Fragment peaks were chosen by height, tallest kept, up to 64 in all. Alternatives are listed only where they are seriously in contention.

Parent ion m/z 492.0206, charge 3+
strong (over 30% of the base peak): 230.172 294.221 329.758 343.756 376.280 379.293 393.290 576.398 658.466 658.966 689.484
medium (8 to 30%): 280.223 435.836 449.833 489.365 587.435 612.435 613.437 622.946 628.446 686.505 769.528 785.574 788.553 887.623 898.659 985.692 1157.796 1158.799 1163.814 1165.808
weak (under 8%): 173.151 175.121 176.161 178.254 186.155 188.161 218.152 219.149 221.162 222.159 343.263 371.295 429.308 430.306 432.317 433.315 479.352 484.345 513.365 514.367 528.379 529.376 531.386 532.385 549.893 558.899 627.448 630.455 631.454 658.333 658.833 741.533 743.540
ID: (+229.16)-K(+229.16)VVISLK(+229.16) - very strong, 99%
Formula: C61[13C]12H131N12[15N]3O15 | Calculated monoisotopic mass: 1473.0263 Da | Error: +9.3 ppm | Cleavages seen: 6 of 6 | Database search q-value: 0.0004 | Protein match: RNA-binding protein KhpB (khpB, B8G0L4) | Protein positions: 200-206
Identified fragments:
mz,ion
230.17,whole tag
294.22,b1^2
343.76,b2^2
376.28,y1
393.29,b3^2
449.83,b4^2
484.35,b5-18^2
489.37,y2
549.89,b6^2
576.40,y3
587.44,b1
686.51,b2
689.48,y4
785.57,b3
788.55,y5
887.62,y6
898.66,b4
985.69,b5

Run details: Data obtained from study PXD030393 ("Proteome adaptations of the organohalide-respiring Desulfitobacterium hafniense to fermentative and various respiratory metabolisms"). The material is from Desulfitobacterium hafniense DCB-2. The sample: strain: DCB-2; material: cells; extract: OFF-Gel peptide fraction; fraction: 12. The protease here was trypsin. The fragmentation method was HCD, and the measurements were made on Orbitrap Fusion Lumos.